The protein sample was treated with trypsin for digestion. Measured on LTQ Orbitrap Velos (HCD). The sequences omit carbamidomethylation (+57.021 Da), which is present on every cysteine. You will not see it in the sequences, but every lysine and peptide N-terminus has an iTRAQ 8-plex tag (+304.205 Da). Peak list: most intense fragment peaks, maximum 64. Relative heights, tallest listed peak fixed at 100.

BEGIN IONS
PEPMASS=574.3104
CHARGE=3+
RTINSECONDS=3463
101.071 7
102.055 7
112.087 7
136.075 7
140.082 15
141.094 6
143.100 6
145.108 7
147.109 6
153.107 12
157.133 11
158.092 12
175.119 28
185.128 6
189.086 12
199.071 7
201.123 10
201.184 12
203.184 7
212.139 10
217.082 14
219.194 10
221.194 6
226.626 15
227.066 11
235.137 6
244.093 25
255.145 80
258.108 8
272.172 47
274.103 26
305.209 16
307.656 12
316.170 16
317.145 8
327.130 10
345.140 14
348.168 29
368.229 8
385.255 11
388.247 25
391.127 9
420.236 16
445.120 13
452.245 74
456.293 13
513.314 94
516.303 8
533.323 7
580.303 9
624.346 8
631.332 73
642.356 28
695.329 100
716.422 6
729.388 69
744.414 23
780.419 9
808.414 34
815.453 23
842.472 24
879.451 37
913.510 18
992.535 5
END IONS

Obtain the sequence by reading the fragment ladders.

Since the precursor at m/z 574.3104 has charge 3+, its neutral mass is 1719.909 Da.

Reading from the C-terminal end, the y series starts at water plus a proton (19.018):
y1 175.119: +156.101 = R
y2 272.172: +97.053 = P
y3 385.255: +113.083 = L/I
y4 456.293: +71.038 = A
y5 513.314: +57.021 = G
y6 642.356: +129.042 = E
y7 729.388: +87.032 = S
y8 842.472: +113.084 = L/I
y9 913.510: +71.038 = A
The last y ion falls 807.41 short of MH+, which corresponds to a gap that this step does not resolve

In the b series, reading runs from the N-terminus and begins at a proton (1.007):
b1 452.245: +451.238 = M(+15.99) with the terminal +304.21
b2 580.303: +128.058 = Q
b3 695.329: +115.026 = D
b4 808.414: +113.085 = L/I
b5 879.451: +71.037 = A
b6 992.535: +113.084 = L/I

The spectrum is assigned to M(ox)QDLALSEGALPR, calculated mass 1719.913 Da. Telling L from I takes more than these masses.

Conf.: secure, 99%
Assignments: 175.119: y(1)+, 272.172: y(2)+, 385.255: y(3)+, 456.293: y(4)+, 513.314: y(5)+, 642.356: y(6)+, 729.388: y(7)+, 842.472: y(8)+, 913.510: y(9)+, 452.245: b(1)+, 580.303: b(2)+, 695.329: b(3)+, 808.414: b(4)+, 879.451: b(5)+, 992.535: b(6)+, 158.092: y(1)-NH3+, 255.145: y(2)-NH3+, 368.229: y(3)-NH3+, 624.346: y(6)-H2O+, 516.303: b(2)-CH4SO+, 631.332: b(3)-CH4SO+, 744.414: b(4)-CH4SO+, 815.453: b(5)-CH4SO+, 780.419: a(4)+, 157.133: int LA-CO, 185.128: int LA, 189.086: int SE-CO, 199.071: int SE-H2O, 201.123: int LS, 217.082: int SE, 244.093: int QD, 258.108: int EGA, 274.103: int SEG, 345.140: int SEGA, 101.071: immonium Q, 102.055: immonium E, 112.087: immonium R-NH3, 305.209: intact tag